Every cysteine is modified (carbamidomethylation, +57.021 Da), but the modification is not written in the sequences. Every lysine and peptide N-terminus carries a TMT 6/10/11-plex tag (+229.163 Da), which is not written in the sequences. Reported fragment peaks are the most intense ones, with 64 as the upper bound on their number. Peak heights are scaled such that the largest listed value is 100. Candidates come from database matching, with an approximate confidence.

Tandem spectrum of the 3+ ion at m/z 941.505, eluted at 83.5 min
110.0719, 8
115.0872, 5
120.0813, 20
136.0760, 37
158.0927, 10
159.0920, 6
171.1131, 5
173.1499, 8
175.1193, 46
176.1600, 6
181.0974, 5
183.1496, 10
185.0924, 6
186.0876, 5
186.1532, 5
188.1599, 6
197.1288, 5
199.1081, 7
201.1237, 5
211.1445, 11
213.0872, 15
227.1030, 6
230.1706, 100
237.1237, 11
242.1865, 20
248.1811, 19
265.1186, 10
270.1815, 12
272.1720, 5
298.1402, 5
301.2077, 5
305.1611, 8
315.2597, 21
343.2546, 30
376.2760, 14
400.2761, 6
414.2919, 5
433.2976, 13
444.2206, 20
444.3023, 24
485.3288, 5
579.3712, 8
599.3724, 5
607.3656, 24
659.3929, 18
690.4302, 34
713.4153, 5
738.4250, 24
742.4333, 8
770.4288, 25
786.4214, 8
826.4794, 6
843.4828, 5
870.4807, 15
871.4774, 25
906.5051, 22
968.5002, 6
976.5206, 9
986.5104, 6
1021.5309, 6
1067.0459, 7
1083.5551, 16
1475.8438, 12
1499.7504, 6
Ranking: {"LTYYTPDYTPKDTDLLAAFR": "99%"}
Mods: only the fixed ones
Chemical formula: C126[13C]8H202N26[15N]2O38
Monoisotopic mass: 2821.4944 Da
Explained intensity: 70%
From protein: Ribulose bisphosphate carboxylase large chain (cbbL, Q31NB3)
Residues whose order the peaks leave open: P6-D7, Y8-T9, P10-K11, T13-D14, L15-F19
Annotated peaks:
110.0719, 8 (unknown)
115.0872, 5 (unknown)
120.0813, 20 (imm F)
136.0760, 37 (imm Y)
158.0927, 10 (y1-NH3)
159.0920, 6 (unknown)
171.1131, 5 (TP-CO internal)
173.1499, 8 (unknown)
175.1193, 46 (y1)
176.1600, 6 (unknown)
181.0974, 5 (TP-H2O internal)
183.1496, 10 (unknown)
185.0924, 6 (PD-CO internal)
186.0876, 5 (unknown)
186.1532, 5 (unknown)
188.1599, 6 (unknown)
197.1288, 5 (unknown)
199.1081, 7 (TP internal)
201.1237, 5 (unknown)
211.1445, 11 (unknown)
213.0872, 15 (PD internal)
227.1030, 6 (unknown)
230.1706, 100 (cleaved tag)
237.1237, 11 (TY-CO internal)
242.1865, 20 (unknown)
248.1811, 19 (unknown)
265.1186, 10 (TY internal)
270.1815, 12 (unknown)
272.1720, 5 (unknown)
298.1402, 5 (unknown)
301.2077, 5 (unknown)
305.1611, 8 (y2-NH3)
315.2597, 21 (a1)
343.2546, 30 (b1)
376.2760, 14 (unknown)
400.2761, 6 (unknown)
414.2919, 5 (unknown)
433.2976, 13 (unknown)
444.2206, 20 (unknown)
444.3023, 24 (b2)
485.3288, 5 (unknown)
579.3712, 8 (a3)
599.3724, 5 (unknown)
607.3656, 24 (b3)
659.3929, 18 (unknown)
690.4302, 34 (y6)
713.4153, 5 (unknown)
738.4250, 24 (y11++)
742.4333, 8 (a4)
770.4288, 25 (b4)
786.4214, 8 (PKDTD internal)
826.4794, 6 (unknown)
843.4828, 5 (a5)
870.4807, 15 (y13++)
871.4774, 25 (b5)
906.5051, 22 (y8)
968.5002, 6 (unknown)
976.5206, 9 (y15++)
986.5104, 6 (unknown)
1021.5309, 6 (y9)
1067.0459, 7 (b14++)
1083.5551, 16 (b7)
1475.8438, 12 (y11)
1499.7504, 6 (unknown)

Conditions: This sample is of Synechococcus elongatus PCC 7942 = FACHB-805 origin. Experimental condition: strain: PCC 7942. The peptides come from proteins digested with trypsin. Instrument = Q Exactive HF.